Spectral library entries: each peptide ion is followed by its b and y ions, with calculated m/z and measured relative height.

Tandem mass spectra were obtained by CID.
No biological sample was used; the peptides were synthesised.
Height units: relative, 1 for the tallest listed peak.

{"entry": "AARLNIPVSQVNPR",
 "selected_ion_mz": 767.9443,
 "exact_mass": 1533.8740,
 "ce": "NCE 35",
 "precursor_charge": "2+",
 "peak_list": [[272.172, 0.062, "y2"], [299.183, 0.062, "b3"], [386.215, 0.019, "y3"], [400.225, 0.003, "y7++"], [412.267, 0.040, "b4"], [418.261, 0.012, "b8++"], [448.751, 0.011, "y8++"], [461.777, 0.008, "b9++"], [485.283, 0.031, "y4"], [505.293, 0.006, "y9++"], [525.806, 0.016, "b10++"], [526.310, 0.084, "b5"], [562.315, 0.006, "y10++"], [575.341, 0.023, "b11++"], [613.342, 0.033, "y5"], [632.362, 0.012, "b12++"], [639.394, 0.187, "b6"], [696.907, 0.060, "y12++"], [700.374, 0.087, "y6"], [732.426, 0.039, "y13++"], [736.446, 0.044, "b7"], [799.442, 0.027, "y7"], [835.515, 0.097, "b8"], [896.495, 1.000, "y8"], [922.547, 0.035, "b9"], [1009.579, 0.139, "y9"], [1050.605, 0.082, "b10"], [1123.622, 0.172, "y10"], [1149.674, 0.103, "b11"], [1236.706, 0.208, "y11"], [1263.717, 0.277, "b12"], [1360.770, 0.030, "b13"], [1392.807, 0.001, "y12"]]}

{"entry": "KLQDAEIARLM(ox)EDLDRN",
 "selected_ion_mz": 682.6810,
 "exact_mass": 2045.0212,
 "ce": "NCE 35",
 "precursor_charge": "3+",
 "peak_list": [[242.186, 0.051, "b2"], [243.140, 0.009, "b4++"], [259.140, 0.007, "y4++"], [289.162, 0.110, "y2"], [343.179, 0.007, "b6++"], [370.245, 0.031, "b3"], [381.175, 0.005, "y6++"], [404.189, 0.019, "y3"], [435.240, 0.006, "b8++"], [454.693, 0.019, "y7++"], [485.272, 0.155, "b4"], [511.235, 0.017, "y8++"], [513.291, 0.033, "b9++"], [517.273, 0.238, "y4"], [556.309, 0.043, "b5"], [589.285, 0.054, "y9++"], [624.804, 0.115, "y10++"], [632.300, 0.097, "y5"], [643.350, 0.055, "b11++"], [685.352, 0.013, "b6"], [707.872, 0.044, "b12++"], [745.867, 0.179, "y12++"], [761.342, 0.028, "y6"], [765.385, 0.165, "b13++"], [781.386, 0.623, "y13++"], [798.436, 0.088, "b7"], [821.927, 0.035, "b14++"], [838.899, 0.467, "y14++"], [869.473, 0.030, "b8"], [879.441, 0.298, "b15++"], [902.928, 0.838, "y15++"], [908.378, 0.031, "y7"], [957.491, 0.034, "b16++"], [959.470, 1.000, "y16++"], [1021.462, 0.027, "y8"], [1025.574, 0.008, "b9"], [1138.658, 0.009, "b10"], [1177.563, 0.004, "y9"], [1248.600, 0.001, "y10"], [1285.693, 0.001, "b11"], [1414.736, 0.001, "b12"], [1490.727, 0.001, "y12"]]}

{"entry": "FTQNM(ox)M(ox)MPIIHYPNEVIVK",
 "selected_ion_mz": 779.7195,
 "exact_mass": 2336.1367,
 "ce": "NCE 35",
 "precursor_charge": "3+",
 "peak_list": [[246.181, 0.068, "y2"], [249.123, 0.036, "b2"], [294.192, 0.019, "y5++"], [359.265, 0.097, "y3"], [377.182, 0.058, "b3"], [458.334, 0.098, "y4"], [481.271, 0.027, "y8++"], [491.225, 0.170, "b4"], [549.801, 0.298, "y9++"], [587.376, 0.056, "y5"], [606.343, 0.124, "y10++"], [638.260, 0.072, "b5"], [701.419, 0.117, "y6"], [711.411, 0.997, "y12++"], [770.343, 1.000, "b12++"], [785.296, 0.072, "b6"], [798.472, 0.263, "y7"], [850.449, 0.730, "y14++"], [916.336, 0.167, "b7"], [923.967, 0.492, "y15++"], [940.412, 0.094, "b15++"], [961.535, 0.288, "y8"], [980.988, 0.732, "y16++"], [989.947, 0.151, "b16++"], [1013.389, 0.165, "b8"], [1045.018, 0.168, "y17++"], [1046.489, 0.793, "b17++"], [1096.023, 0.114, "b18++"], [1098.594, 0.115, "y9"], [1126.473, 0.057, "b9"], [1211.678, 0.089, "y10"], [1239.557, 0.048, "b10"], [1324.762, 0.027, "y11"], [1376.616, 0.006, "b11"], [1421.815, 0.065, "y12"], [1699.891, 0.004, "y14"]]}

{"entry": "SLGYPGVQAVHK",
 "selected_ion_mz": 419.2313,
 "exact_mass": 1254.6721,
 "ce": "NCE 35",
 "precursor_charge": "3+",
 "peak_list": [[147.113, 0.002, "y1"], [201.123, 0.078, "b2"], [227.642, 0.001, "y4++"], [258.145, 0.004, "b3"], [284.172, 0.002, "y2"], [291.672, 0.001, "y5++"], [341.206, 0.001, "y6++"], [369.716, 0.001, "y7++"], [383.240, 0.003, "y3"], [454.277, 0.004, "y4"], [499.775, 0.016, "y9++"], [518.261, 0.001, "b5"], [528.285, 1.000, "y10++"], [555.291, 0.001, "b11++"], [575.282, 0.002, "b6"], [582.336, 0.004, "y5"], [584.827, 0.011, "y11++"], [674.351, 0.004, "b7"], [681.404, 0.002, "y6"], [738.426, 0.002, "y7"], [802.409, 0.001, "b8"], [835.478, 0.001, "y8"]]}

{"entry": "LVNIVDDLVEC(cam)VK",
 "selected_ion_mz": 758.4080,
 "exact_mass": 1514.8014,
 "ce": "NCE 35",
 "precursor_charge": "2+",
 "peak_list": [[213.160, 0.006, "b2"], [246.181, 0.035, "y2"], [327.203, 0.234, "b3"], [374.207, 0.003, "y6++"], [406.212, 0.279, "y3"], [440.287, 0.283, "b4"], [489.234, 0.007, "y8++"], [535.254, 0.503, "y4"], [539.355, 0.193, "b5"], [595.310, 0.155, "y10++"], [634.323, 0.249, "y5"], [652.332, 0.126, "y11++"], [654.382, 0.116, "b6"], [701.866, 0.130, "y12++"], [747.407, 0.096, "y6"], [769.409, 0.041, "b7"], [862.434, 0.186, "y7"], [882.493, 0.155, "b8"], [977.461, 0.793, "y8"], [981.562, 0.272, "b9"], [1076.529, 1.000, "y9"], [1110.604, 0.195, "b10"], [1189.613, 0.145, "y10"], [1270.635, 0.104, "b11"], [1303.656, 0.257, "y11"], [1369.703, 0.167, "b12"]]}

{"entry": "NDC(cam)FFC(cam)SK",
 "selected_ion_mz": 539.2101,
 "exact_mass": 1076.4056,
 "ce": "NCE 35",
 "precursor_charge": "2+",
 "peak_list": [[230.077, 0.259, "b2"], [234.145, 0.138, "y2"], [271.126, 0.003, "y4++"], [344.660, 0.011, "y5++"], [390.108, 0.237, "b3"], [394.175, 0.317, "y3"], [424.675, 0.126, "y6++"], [482.189, 0.291, "y7++"], [541.244, 0.003, "y4"], [684.245, 0.136, "b5"], [688.312, 0.593, "y5"], [844.275, 0.074, "b6"], [848.343, 1.000, "y6"], [931.307, 0.087, "b7"], [963.370, 0.065, "y7"]]}

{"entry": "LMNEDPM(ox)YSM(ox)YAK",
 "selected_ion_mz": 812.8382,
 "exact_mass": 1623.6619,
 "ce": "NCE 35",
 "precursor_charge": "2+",
 "peak_list": [[245.132, 0.017, "b2"], [359.175, 0.153, "b3"], [381.213, 0.073, "y3"], [463.193, 0.001, "y7++"], [488.217, 0.068, "b4"], [511.720, 0.027, "y8++"], [528.249, 0.080, "y4"], [569.233, 0.033, "y9++"], [603.244, 0.359, "b5"], [615.281, 0.153, "y5"], [633.755, 0.007, "y10++"], [690.776, 0.341, "y11++"], [700.297, 0.020, "b6"], [756.296, 0.157, "y12++"], [778.344, 0.086, "y6"], [847.332, 0.061, "b7"], [925.379, 0.033, "y7"], [1010.396, 0.084, "b8"], [1022.432, 1.000, "y8"], [1097.428, 0.041, "b9"], [1137.459, 0.382, "y9"], [1244.463, 0.057, "b10"], [1266.502, 0.091, "y10"], [1380.545, 0.127, "y11"], [1407.526, 0.058, "b11"], [1478.564, 0.092, "b12"], [1511.585, 0.003, "y12"]]}

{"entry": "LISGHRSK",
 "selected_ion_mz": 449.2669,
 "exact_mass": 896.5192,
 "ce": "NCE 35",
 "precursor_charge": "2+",
 "peak_list": [[147.113, 0.043, "y1"], [227.175, 0.173, "b2"], [234.145, 0.050, "y2"], [264.156, 0.002, "y4++"], [292.667, 0.020, "y5++"], [314.207, 0.074, "b3"], [336.183, 0.785, "y6++"], [376.214, 0.075, "b7++"], [390.246, 0.087, "y3"], [392.725, 0.267, "y7++"], [508.288, 0.050, "b5"], [584.326, 0.143, "y5"], [664.389, 0.055, "b6"], [671.358, 1.000, "y6"], [751.421, 0.068, "b7"], [784.442, 0.029, "y7"]]}

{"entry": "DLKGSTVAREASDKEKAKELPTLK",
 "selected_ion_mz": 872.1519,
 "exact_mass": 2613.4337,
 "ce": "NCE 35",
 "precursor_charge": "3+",
 "peak_list": [[251.137, 0.001, "b5++"], [260.197, 0.017, "y2"], [286.194, 0.001, "y5++"], [350.716, 0.008, "y6++"], [351.195, 0.008, "b7++"], [357.213, 0.022, "b3"], [361.245, 0.026, "y3"], [414.235, 0.051, "b4"], [450.282, 0.007, "y8++"], [458.297, 0.316, "y4"], [501.267, 0.024, "b5"], [514.329, 0.094, "y9++"], [529.285, 0.012, "b10++"], [564.804, 0.024, "b11++"], [571.381, 0.307, "y5"], [578.850, 0.105, "y10++"], [602.314, 0.023, "b6"], [608.320, 0.040, "b12++"], [642.898, 0.574, "y11++"], [665.833, 0.147, "b13++"], [700.411, 0.226, "y12++"], [700.424, 0.226, "y6"], [701.383, 0.120, "b7"], [729.881, 0.182, "b14++"], [743.927, 0.037, "y13++"], [772.420, 0.058, "b8"], [779.446, 0.278, "y14++"], [794.402, 0.386, "b15++"], [828.519, 0.530, "y7"], [843.967, 0.111, "y15++"], [858.450, 0.400, "b16++"], [893.968, 0.189, "b17++"], [899.556, 0.455, "y8"], [922.018, 0.025, "y16++"], [928.521, 0.045, "b9"], [958.016, 0.286, "b18++"], [1007.071, 0.075, "y18++"], [1022.537, 0.429, "b19++"], [1027.651, 0.310, "y9"], [1057.564, 0.490, "b10"], [1057.594, 0.490, "y19++"], [1079.079, 0.947, "b20++"], [1101.110, 0.126, "y20++"], [1128.601, 0.117, "b11"], [1129.621, 1.000, "y21++"], [1156.694, 0.212, "y10"], [1178.129, 0.186, "b22++"], [1193.669, 0.146, "y22++"], [1215.633, 0.089, "b12"], [1234.671, 0.456, "b23++"], [1284.789, 0.108, "y11"], [1330.660, 0.589, "b13"], [1399.816, 0.014, "y12"], [1458.755, 0.059, "b14"], [1486.848, 0.011, "y13"], [1557.885, 0.002, "y14"], [1587.797, 0.044, "b15"], [1686.927, 0.003, "y15"], [1715.892, 0.005, "b16"], [1786.929, 0.001, "b17"], [1843.028, 0.001, "y16"], [1915.024, 0.001, "b18"]]}

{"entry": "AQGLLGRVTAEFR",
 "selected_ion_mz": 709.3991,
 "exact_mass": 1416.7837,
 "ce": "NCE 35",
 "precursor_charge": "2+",
 "peak_list": [[200.103, 0.005, "b2"], [257.124, 0.034, "b3"], [322.187, 0.561, "y2"], [370.208, 0.017, "b4"], [398.245, 0.002, "b8++"], [451.230, 0.014, "y3"], [468.257, 0.013, "y8++"], [483.293, 0.008, "b5"], [484.288, 0.004, "b10++"], [522.267, 0.031, "y4"], [524.799, 0.012, "y9++"], [540.314, 0.005, "b6"], [548.809, 0.012, "b11++"], [581.341, 0.015, "y10++"], [609.851, 0.038, "y11++"], [622.343, 0.010, "b12++"], [623.315, 0.070, "y5"], [673.881, 0.027, "y12++"], [696.415, 0.066, "b7"], [722.383, 0.064, "y6"], [795.484, 0.023, "b8"], [878.484, 0.007, "y7"], [896.531, 0.043, "b9"], [935.506, 0.006, "y8"], [967.568, 0.062, "b10"], [1048.590, 0.008, "y9"], [1096.611, 1.000, "b11"], [1161.674, 0.002, "y10"], [1218.695, 0.009, "y11"], [1243.679, 0.104, "b12"], [1346.754, 0.001, "y12"]]}

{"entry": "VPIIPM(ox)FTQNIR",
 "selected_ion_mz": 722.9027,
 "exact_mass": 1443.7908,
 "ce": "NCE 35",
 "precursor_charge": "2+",
 "peak_list": [[288.203, 0.003, "y2"], [310.213, 0.090, "b3"], [402.246, 0.006, "y3"], [423.297, 0.194, "b4"], [463.232, 0.006, "y7++"], [511.758, 0.209, "y8++"], [520.349, 0.003, "b5"], [530.305, 0.013, "y4"], [568.300, 0.067, "y9++"], [624.842, 0.002, "y10++"], [631.352, 0.020, "y5"], [667.385, 0.009, "b6"], [673.368, 0.136, "y11++"], [778.421, 0.027, "y6"], [814.453, 0.008, "b7"], [915.501, 0.004, "b8"], [925.456, 0.015, "y7"], [1022.509, 1.000, "y8"], [1043.559, 0.003, "b9"], [1135.593, 0.081, "y9"], [1157.602, 0.003, "b10"], [1248.677, 0.033, "y10"], [1270.686, 0.009, "b11"], [1345.730, 0.002, "y11"]]}

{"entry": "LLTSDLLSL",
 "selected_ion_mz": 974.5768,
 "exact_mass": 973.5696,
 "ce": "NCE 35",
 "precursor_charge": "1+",
 "peak_list": [[328.223, 0.013, "b3"], [332.218, 0.019, "y3"], [415.255, 0.015, "b4"], [445.302, 0.032, "y4"], [530.282, 0.291, "b5"], [560.329, 0.103, "y5"], [643.366, 0.510, "b6"], [647.361, 0.192, "y6"], [748.409, 0.350, "y7"], [756.450, 0.699, "b7"], [843.482, 1.000, "b8"], [861.493, 0.094, "y8"]]}